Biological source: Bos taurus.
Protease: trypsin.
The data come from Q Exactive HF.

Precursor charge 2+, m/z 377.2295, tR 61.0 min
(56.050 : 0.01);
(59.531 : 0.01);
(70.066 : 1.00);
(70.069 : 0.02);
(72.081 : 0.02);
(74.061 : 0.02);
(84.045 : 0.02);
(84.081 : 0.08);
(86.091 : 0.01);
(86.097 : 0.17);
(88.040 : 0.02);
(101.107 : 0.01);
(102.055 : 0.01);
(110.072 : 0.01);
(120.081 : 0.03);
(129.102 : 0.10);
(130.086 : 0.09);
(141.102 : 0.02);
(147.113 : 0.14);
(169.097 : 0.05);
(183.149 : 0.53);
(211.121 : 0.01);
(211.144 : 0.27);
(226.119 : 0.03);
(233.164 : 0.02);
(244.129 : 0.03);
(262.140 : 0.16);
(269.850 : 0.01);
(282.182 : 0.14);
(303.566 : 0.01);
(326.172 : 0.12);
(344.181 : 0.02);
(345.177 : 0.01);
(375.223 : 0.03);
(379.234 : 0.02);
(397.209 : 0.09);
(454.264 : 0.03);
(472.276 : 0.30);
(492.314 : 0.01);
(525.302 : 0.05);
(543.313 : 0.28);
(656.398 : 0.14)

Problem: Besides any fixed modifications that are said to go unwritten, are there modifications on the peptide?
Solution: No modification to report.

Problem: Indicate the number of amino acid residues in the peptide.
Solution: It has 7 residues.

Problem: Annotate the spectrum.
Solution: 70.066 is Imm-P, 183.149 is a2, 472.276 is y4, 543.313 is y5, 211.144 is b2, 86.097 is Imm-L/I, 262.140 is y2, 147.113 is y1, 656.398 is y6, 282.182 is b3, 326.172 is int PLD, 129.102 is y1-H2O, 130.086 is y1-NH3, 397.209 is int APLD, 84.081 is Imm-K-NH3, 169.097 is int AP, 525.302 is y5-H2O, 375.223 is y3, 454.264 is y4-H2O, 244.129 is y2-H2O, 379.234 is b4, 141.102 is int AP-CO, 88.040 is Imm-D, 492.314 is b5, 101.107 is Imm-K

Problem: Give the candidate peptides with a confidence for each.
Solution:
* PLAPLDK 99%